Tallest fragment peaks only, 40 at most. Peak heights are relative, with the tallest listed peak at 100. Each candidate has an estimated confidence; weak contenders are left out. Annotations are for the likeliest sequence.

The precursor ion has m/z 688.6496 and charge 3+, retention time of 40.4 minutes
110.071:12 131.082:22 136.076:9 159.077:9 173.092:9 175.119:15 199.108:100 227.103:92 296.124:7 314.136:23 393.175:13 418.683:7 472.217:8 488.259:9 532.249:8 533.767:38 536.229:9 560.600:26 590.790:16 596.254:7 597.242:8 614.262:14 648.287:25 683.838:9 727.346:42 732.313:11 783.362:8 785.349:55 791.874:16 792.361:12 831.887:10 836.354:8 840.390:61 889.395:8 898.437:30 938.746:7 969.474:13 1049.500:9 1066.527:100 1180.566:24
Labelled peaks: y9+ (1066.527), internal PE-CO (199.108), internal PE (227.103), y14++ (840.390), y6+ (785.349), y12++ (727.346), y9++ (533.767), y7+ (898.437), y5+ (648.287), y10+ (1180.566), internal PES (314.136), a2+ (131.082), y10++ (590.790), y13++ (791.874), y1+ (175.119), internal PESWN (614.262), y6++ (393.175), y8+ (969.474), imm(H) (110.071), y14-NH3++ (831.887), y11++ (683.838), y9-NH3+ (1049.500), b2+ (159.077), y4+ (488.259), y13-NH3++ (783.362), internal PES-H2O (296.124)
Best hit: SAPEPESWNPALHC(cam)QQGR [firm, 99%]
Molecular formula: C87H130N28O29S
Monoisotopic mass: 2062.9279 Da
Protein: Extracellular matrix protein 1 (ECM1, A0A6J2FGA4)
Protein positions: 141-158
Precursor neutral mass: 2062.927 Da
Residues the ladder does not order: S1-A2, P3-E4, Q15-G17

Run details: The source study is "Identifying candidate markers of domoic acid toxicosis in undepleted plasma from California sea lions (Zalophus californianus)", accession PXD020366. Derived from Zalophus californianus. Re-analysis of undepleted plasma from California sea lions with or without chronic domoic acid toxicosis, to find candidate protein markers of the disease. 31 plasma samples (14 with toxicosis, 17 without) were analysed in randomized order by label-free shotgun proteomics, with a pooled sample as technical replicate. For digestion, trypsin was used. Spectra were acquired on Orbitrap Fusion Lumos.